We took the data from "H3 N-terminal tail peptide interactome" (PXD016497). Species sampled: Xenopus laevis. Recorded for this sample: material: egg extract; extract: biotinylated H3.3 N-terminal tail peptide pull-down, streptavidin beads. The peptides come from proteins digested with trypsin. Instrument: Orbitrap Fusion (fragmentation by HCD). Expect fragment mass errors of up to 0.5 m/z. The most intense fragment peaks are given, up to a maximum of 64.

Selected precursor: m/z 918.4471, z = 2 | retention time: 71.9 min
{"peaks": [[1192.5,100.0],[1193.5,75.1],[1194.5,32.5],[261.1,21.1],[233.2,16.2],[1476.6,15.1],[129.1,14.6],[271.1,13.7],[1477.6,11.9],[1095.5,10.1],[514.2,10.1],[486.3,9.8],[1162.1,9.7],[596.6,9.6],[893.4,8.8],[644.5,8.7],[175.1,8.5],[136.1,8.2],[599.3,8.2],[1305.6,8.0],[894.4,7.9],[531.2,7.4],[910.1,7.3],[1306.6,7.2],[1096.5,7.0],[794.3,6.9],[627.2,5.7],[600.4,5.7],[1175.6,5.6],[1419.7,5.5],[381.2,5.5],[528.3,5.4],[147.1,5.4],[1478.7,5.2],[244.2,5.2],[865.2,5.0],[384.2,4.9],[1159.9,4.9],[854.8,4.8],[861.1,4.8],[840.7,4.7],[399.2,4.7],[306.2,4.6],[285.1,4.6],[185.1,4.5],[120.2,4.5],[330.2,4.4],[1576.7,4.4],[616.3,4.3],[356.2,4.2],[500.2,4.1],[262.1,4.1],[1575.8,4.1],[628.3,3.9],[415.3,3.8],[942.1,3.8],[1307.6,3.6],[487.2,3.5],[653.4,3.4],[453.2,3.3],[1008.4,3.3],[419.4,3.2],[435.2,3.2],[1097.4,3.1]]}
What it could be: {"LFVGNLPSDVTEEEMR": 0.99}
Mods: none | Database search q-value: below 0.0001 | Measured neutral mass: 1834.880 Da | Residues whose order the peaks leave open: L1-F2, T11-E13
Interpreted peaks: 175.1 y1, 233.2 a2, 261.1 b2, 306.2 y2, 399.2 b4-H2O, 435.2 y3, 514.2 b5-NH3, 531.2 b5, 596.6 y10^2+, 616.3 a6, 627.2 b6-NH3, 644.5 b6, 653.4 y11^2+, 794.3 y6, 893.4 y7, 1008.4 y8, 1095.5 y9, 1096.5 y9 isotope, 1192.5 y10, 1193.5 y10 isotope, 1305.6 y11, 1306.6 y11 isotope, 1419.7 y12, 1476.6 y13, 1477.6 y13 isotope, 1575.8 y14, 1576.7 y14 isotope